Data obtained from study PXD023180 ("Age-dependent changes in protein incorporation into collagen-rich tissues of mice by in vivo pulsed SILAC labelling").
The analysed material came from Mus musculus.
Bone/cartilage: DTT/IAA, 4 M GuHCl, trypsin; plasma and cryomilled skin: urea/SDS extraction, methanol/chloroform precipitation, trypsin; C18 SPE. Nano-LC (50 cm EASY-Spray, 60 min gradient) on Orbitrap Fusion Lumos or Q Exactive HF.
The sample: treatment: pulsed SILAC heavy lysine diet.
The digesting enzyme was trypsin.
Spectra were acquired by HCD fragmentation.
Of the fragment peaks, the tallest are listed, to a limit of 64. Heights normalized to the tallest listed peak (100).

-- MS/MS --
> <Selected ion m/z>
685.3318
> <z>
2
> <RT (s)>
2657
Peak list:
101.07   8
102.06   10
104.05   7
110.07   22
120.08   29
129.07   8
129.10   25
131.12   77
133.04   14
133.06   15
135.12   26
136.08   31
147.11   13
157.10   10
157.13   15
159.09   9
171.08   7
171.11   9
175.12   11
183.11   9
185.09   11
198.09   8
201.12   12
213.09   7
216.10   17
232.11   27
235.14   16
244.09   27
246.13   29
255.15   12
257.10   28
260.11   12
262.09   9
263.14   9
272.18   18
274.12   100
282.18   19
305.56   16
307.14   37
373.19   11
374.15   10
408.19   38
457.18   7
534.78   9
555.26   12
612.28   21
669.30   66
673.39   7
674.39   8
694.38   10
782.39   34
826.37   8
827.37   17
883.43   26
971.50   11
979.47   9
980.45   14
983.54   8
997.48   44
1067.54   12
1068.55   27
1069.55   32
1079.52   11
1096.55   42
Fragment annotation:
y(1) +K: 147.11
y(2) +C[Carbamidomethyl]: 307.14
y(3) +T: 408.19
y(4) +F: 555.26
y(5) +G: 612.28
y(6) +G: 669.30
y(7) +I: 782.39
y(8) +T: 883.43
y(9) +N: 997.48
y(10) +V: 1096.55
b(2) +LC[Carbamidomethyl]: 274.12
b(3) +V: 373.19
y(1)-18: 129.10
y(9)-18: 979.47
y(9)-17: 980.45
y(10)-17: 1079.52
a(2): 246.13
IG internal: 171.11
NT-18 internal: 198.09
NT internal: 216.10
C[Carbamidomethyl]V-28 internal: 232.11
C[Carbamidomethyl]V internal: 260.11
TC[Carbamidomethyl] internal: 262.09
C[Carbamidomethyl]VN internal: 374.15
imm(F): 120.08
imm(C(cam)): 133.04
Suggested sequence: LC[Carbamidomethyl]VNTIGGFTC[Carbamidomethyl]K (likely) / LC[Carbamidomethyl]VNTLGGFTC[Carbamidomethyl]K (unlikely)
Leucine and isoleucine cannot be told apart here.
Precursor neutral mass: 1368.649 Da